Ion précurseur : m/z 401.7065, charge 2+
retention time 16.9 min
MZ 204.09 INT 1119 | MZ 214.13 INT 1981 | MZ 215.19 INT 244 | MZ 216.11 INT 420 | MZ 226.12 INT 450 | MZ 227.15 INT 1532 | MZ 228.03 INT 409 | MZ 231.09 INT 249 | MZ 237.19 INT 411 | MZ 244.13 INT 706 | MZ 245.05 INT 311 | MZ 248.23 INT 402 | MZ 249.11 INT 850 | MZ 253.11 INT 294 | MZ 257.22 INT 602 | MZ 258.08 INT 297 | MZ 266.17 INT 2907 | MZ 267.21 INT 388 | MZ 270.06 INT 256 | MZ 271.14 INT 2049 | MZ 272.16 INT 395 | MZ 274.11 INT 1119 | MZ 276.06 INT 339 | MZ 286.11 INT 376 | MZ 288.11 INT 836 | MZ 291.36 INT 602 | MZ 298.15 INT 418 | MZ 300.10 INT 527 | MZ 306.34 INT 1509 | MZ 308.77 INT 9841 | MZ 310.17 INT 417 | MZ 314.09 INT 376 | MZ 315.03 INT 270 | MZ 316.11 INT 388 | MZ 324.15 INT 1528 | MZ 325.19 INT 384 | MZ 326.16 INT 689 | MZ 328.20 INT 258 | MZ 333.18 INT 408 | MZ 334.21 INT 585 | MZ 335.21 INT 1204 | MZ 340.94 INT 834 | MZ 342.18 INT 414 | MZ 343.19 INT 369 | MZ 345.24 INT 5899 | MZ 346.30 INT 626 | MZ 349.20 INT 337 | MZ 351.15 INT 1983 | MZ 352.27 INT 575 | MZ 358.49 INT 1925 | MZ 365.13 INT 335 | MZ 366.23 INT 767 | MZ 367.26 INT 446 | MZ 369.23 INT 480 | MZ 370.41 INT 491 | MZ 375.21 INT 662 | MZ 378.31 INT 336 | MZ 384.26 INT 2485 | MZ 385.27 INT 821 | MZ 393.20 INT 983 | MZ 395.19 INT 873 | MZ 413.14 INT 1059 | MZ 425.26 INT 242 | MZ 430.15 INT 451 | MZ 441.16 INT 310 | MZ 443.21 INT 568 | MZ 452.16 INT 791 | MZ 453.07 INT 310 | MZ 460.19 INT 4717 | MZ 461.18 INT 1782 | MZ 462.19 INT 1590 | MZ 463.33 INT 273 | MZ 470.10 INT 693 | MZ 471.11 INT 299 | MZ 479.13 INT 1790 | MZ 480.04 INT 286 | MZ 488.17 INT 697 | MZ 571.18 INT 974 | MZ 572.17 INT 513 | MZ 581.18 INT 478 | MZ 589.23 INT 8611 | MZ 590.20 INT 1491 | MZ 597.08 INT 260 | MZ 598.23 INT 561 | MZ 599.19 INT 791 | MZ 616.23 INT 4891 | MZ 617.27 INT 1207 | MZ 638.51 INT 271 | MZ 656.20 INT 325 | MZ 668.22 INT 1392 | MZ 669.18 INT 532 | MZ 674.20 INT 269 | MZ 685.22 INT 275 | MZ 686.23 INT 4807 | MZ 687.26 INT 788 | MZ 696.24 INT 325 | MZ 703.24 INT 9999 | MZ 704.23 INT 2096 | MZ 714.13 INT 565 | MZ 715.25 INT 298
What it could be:
* VNEDAVR (prob. 98%)
Modified residues: none | Chemical formula: C32H55N11O13 | Calculated mass: 801.3981 Da | Precursor mass error: +0.5 ppm | Bond coverage: 5 of 6 | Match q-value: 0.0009 | Species: Bacillus subtilis | Neutral mass: 801.398 Da | Stretches of unproven order: V6-R7
Explained peaks:
b2: 214.13
y2: 274.11
b3-NH3: 326.16
y3: 345.24
y4-NH3: 443.21
y4: 460.19
y4 iso1: 461.18
y5-H2O: 571.18
y5: 589.23
y5 iso1: 590.20
y6-H2O: 685.22
y6-NH3: 686.23
y6-NH3 iso1: 687.26
y6: 703.24
y6 iso1: 704.23

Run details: The sample under study is from Bacillus subtilis subsp. subtilis NCIB 3610 = ATCC 6051 = DSM 10. Sample conditions: strain: NCIB 3610; material: pellicle biofilm cells; time: 28 h. Proteins were digested with trypsin. Fragmented using HCD. MS2 resolution: low (0.5 m/z tolerance).